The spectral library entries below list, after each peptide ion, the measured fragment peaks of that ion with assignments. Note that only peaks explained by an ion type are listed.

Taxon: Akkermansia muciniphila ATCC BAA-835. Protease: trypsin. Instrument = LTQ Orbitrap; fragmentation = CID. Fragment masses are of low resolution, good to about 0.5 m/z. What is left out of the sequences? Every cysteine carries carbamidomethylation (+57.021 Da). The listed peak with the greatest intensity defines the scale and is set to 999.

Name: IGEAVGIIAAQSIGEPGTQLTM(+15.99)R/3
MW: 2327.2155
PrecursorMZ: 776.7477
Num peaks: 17
460.56 491 y8 2+
553.05 48 y10 2+
603.12 144 b13-H2O 2+
640.09 278 b7
653.23 122 y12 2+
753.26 216 b8
754.09 127 b8 13C
765.07 103 y6
895.22 115 b10
919.44 999 y8
920.26 159 y8 13C
929.94 181 y18 2+
1023.30 50 b11
1031.19 106 y9-NH3
1105.22 254 y10
1409.40 517 b15
1410.44 196 b15 13C
Confidence in the match: near certain, 98%